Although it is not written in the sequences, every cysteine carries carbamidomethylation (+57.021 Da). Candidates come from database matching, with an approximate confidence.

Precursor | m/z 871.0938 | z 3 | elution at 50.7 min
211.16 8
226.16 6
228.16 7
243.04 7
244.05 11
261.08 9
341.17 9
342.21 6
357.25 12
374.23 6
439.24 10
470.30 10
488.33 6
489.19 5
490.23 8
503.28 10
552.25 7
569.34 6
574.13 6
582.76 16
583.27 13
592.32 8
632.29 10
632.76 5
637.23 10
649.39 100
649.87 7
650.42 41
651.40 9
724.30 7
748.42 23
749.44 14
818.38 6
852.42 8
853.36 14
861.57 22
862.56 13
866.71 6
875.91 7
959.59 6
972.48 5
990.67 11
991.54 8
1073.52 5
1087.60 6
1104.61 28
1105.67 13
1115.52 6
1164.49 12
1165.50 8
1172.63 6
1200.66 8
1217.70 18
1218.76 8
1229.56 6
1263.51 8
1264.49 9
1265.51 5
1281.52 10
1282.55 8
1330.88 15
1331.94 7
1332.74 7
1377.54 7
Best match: MENDFSENQSVILNELVPLYEK (confidence 99%)
Chemical formula: C115H179N27O40S
Precursor error: +2.8 ppm
Explained intensity: 63%
Bonds covered: 14 of 21
Marked peaks:
649.39	y5
1104.61	y9
748.42	y6
861.57	y7
1217.70	y10
1330.88	y11
749.44	y6 13C
853.36	b7
862.56	y7 13C
1105.67	y9 13C
1164.49	b10-18
990.67	y8
1281.52	b11
632.29	b11-18^2+ or y5-17
637.23	b5
439.24	y3
261.08	b2
1264.49	b11-17
1165.50	b10-18 13C
1282.55	b11 13C
1263.51	b11-18
490.23	b4
1200.66	y10-17
1218.76	y10 13C
991.54	y8 13C
1377.54	b12-17
1331.94	y11 13C
875.91	b15^2+
552.25	y4
724.30	b6
243.04	b2-18
972.48	y8-18
1265.51	b11-17 13C

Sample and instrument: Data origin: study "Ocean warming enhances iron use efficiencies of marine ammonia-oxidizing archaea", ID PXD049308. Organism(s): Nitrosopumilus maritimus SCM1. Sample conditions: strain: SCM1; material: whole cells; medium: trace metal clean medium with 1 mM ammonia. Digestion protease: trypsin. The mass spectrometer used for acquisition was Orbitrap Fusion. MS2 resolution: low (0.5 m/z tolerance).